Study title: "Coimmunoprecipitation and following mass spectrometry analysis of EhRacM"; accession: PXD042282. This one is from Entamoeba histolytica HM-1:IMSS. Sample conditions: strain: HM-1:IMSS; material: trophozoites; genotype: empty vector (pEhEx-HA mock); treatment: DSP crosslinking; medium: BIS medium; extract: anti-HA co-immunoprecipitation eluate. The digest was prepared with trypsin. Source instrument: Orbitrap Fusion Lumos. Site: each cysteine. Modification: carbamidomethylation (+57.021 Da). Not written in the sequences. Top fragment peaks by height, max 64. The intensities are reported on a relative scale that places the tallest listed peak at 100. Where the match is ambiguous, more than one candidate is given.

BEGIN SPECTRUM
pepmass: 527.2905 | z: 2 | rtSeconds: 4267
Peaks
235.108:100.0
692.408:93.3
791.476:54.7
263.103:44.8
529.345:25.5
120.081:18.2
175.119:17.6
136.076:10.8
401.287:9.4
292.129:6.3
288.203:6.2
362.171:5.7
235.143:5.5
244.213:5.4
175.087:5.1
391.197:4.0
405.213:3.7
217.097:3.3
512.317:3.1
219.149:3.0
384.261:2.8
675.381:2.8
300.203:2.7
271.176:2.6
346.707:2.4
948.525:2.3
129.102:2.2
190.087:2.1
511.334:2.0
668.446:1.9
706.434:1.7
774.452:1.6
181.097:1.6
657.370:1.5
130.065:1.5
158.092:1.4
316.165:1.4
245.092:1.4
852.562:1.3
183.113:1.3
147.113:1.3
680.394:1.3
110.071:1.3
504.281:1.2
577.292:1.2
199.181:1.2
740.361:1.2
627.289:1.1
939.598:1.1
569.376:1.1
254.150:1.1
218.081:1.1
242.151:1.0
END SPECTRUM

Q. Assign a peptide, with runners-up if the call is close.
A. DFVYQLIR 99%

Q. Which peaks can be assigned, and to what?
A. 120.081 = immonium F | 136.076 = immonium Y | 158.092 = y1-NH3 | 175.119 = y1 | 235.108 = a2 | 242.151 = internal-QL | 245.092 = b2-H2O | 263.103 = b2 | 271.176 = y2-NH3 | 288.203 = y2 | 292.129 = internal-YQ | 346.707 = y5 2+ | 362.171 = b3 | 384.261 = y3-NH3 | 391.197 = internal-VYQ | 401.287 = y3 | 405.213 = internal-YQL | 504.281 = internal-VYQL | 511.334 = y4-H2O | 512.317 = y4-NH3 | 529.345 = y4 | 675.381 = y5-NH3 | 692.408 = y5 | 774.452 = y6-NH3 | 791.476 = y6

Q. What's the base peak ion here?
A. m/z 235.108 is due to a2, that is, the first 2 residues (DF), charge 1+, minus CO.

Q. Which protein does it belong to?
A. START domain-containing protein (EHI_178560, C4LUS2), residues 109 to 116.

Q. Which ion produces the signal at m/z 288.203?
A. The ion at m/z 288.203 is y2, corresponding to the last 2 residues (IR), charge 1+.

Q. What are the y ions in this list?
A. y1, y2, y3, y4, y5 and y6.